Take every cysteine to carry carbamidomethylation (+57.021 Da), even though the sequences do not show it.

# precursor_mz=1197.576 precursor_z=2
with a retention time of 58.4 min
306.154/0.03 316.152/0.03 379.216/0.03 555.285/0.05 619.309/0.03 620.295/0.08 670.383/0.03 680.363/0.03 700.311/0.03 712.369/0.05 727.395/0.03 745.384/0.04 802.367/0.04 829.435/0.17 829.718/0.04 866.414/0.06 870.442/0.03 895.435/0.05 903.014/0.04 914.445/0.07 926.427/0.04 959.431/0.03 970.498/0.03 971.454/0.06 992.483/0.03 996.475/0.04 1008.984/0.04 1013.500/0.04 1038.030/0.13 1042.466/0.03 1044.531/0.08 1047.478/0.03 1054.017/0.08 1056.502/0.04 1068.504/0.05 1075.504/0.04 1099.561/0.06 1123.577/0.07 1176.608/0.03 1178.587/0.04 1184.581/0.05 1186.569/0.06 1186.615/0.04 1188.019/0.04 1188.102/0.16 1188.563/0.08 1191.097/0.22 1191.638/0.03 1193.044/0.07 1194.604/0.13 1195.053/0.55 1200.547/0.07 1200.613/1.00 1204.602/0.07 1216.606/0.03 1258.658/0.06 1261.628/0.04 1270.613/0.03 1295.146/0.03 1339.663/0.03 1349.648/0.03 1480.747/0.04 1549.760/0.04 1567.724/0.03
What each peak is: y7 (829.435), precursor-H2O^2+ (1188.563), y10 (1044.531), y19^2+ (1054.017), b9 (914.445), y18-H2O^2+ (996.475), y5 (619.309), y2 (306.154), b7 (700.311)
First choice: ESAPSLDTICLYGGTPIGQQMR (0.90)
Elemental formula: C101H164N28O35S2 | Calculated monoisotopic mass: 2393.1355 Da | Cleavages seen: 7 of 21 | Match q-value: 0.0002

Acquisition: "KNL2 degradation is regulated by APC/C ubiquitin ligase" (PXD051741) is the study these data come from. The sample was taken from Arabidopsis thaliana. Conditions of this sample: extract: IgG bead affinity purification, in-gel tryptic digest. The proteins were cleaved with trypsin. Run on maXis.